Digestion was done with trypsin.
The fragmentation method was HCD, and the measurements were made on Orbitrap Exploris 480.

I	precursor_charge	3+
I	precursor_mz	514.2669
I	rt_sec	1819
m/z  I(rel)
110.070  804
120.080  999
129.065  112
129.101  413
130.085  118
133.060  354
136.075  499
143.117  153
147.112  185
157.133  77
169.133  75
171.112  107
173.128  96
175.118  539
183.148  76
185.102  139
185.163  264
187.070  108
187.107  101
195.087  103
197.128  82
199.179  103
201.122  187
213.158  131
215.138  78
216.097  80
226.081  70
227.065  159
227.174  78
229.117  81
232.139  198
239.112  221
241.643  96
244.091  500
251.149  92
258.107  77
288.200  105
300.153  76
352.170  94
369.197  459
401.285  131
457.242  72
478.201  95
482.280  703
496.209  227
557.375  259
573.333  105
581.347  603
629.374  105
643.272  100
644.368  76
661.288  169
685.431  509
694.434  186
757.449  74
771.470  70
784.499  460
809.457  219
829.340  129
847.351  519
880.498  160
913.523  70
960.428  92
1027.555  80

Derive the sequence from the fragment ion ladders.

With a charge of 3+, the precursor at m/z 514.2669 amounts to 1539.779 Da as a neutral molecule.

Here is the y series, read from the C-terminus and starting from water plus a proton (19.018):
y1 175.118: +156.100 = R
y2 232.139: +57.021 = G
y3 369.197: +137.058 = H
y4 482.280: +113.083 = L/I
y5 581.347: +99.067 = V
y6 694.434: +113.087 = L/I
y7 809.457: +115.023 = D
y8 880.498: +71.041 = A
y9 1027.555: +147.057 = F
What is left from the last y ion to MH+: 513.23 = a gap, left open

Beginning at a proton (1.007), read the b ions from the N-terminus:
b2 239.112: +238.105 = a gap that could be H + T
b 661.288: +422.176 = a gap, left open
b 847.351: +186.063 = a gap that could be W, or A + D, or E + G
b 960.428: +113.077 = L/I

Across the two ladders, b 239.112 to the complement of y 1027.555: 275.13 = a gap that could be F + Q, or K + M(+15.99)

Together the steps give [238.105 Da][275.13 Da]FADLVLHGR, with each open stretch written as its mass. Read L as L or I.

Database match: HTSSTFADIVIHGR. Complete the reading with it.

238.105: HT, 238.107 by calculation
275.13: SST, 275.112 by calculation
Peptide mass: 1539.779 Da (calculated).

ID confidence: 0.99
Assigned peaks: immonium H = 110.070, immonium F = 120.080, y1 = 175.118, y3^2 = 185.102, IV-CO internal = 185.163, AD internal = 187.070, HG internal = 195.087, DI-CO internal = 201.122, IV internal = 213.158, DI internal = 229.117, y2 = 232.139, b2 = 239.112, y4^2 = 241.643, IH internal = 251.149, ADI internal = 300.153, y3-NH3 = 352.170, y3 = 369.197, y4 = 482.280, b5-H2O = 496.209, y5 = 581.347, b6-H2O = 643.272, b6 = 661.288, y6 = 694.434, y7 = 809.457, b8-H2O = 829.340, b8 = 847.351, y8 = 880.498, b9 = 960.428, y9 = 1027.555